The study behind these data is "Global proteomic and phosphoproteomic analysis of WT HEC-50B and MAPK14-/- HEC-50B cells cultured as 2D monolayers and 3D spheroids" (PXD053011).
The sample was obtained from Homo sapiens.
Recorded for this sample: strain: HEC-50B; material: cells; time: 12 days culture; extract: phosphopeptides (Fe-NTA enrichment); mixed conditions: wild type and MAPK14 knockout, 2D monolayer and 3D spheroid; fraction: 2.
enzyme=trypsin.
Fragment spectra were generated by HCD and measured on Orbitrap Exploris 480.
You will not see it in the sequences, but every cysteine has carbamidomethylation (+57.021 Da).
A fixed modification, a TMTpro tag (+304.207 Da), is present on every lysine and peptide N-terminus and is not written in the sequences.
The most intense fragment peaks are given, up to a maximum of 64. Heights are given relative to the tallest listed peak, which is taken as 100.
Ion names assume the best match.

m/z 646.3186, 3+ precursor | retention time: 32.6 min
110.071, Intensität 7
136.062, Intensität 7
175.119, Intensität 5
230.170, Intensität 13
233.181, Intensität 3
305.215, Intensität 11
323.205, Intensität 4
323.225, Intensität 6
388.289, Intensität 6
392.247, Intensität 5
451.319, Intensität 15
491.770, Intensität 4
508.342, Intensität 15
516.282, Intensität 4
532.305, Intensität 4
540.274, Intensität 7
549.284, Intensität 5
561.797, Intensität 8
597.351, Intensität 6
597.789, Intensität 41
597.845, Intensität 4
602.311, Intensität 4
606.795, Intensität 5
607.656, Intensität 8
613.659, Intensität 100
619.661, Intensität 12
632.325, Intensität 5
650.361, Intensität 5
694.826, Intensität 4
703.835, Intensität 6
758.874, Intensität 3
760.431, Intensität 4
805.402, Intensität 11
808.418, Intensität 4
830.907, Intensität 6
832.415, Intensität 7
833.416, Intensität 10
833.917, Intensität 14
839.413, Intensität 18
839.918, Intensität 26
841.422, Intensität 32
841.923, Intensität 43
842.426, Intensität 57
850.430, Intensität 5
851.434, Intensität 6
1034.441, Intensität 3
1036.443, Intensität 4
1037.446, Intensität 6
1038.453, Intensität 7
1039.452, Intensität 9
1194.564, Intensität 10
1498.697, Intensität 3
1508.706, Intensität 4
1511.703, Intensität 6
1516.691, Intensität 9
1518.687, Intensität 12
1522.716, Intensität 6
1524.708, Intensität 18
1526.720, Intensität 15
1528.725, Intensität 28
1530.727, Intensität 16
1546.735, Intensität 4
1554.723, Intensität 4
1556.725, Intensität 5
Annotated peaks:
  451.319 y1 +K
  508.342 y2 +G
  323.205 y3 2+ +H
  760.431 y4 +D
  516.282 y6 2+ +RD
  392.247 b1 +S
  532.305 b3-H3PO4
  808.418 b5-H3PO4
  540.274 b7-H3PO4 2+
  1194.564 b8-H3PO4
  597.789 b8-H3PO4 2+
  694.826 b10-H3PO4 2+
  613.659 parent-H3PO4 3+
  110.071 immonium H
  305.215 intact tag
Putative peptide: SAS[+79.9663]FERDDHGK (90%); S[+79.9663]ASFERDDHGK (10%)
Positional isomers that this scan does not fully resolve.
Modified residues: phosphorylation on S3 | Elemental formula: C67[13C]14H128N19[15N]4O29P | Calculated mass: 1935.9337 Da | Share of listed intensity explained: 31% | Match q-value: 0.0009 | Taxon: Homo sapiens | Observed mass: 1935.934 Da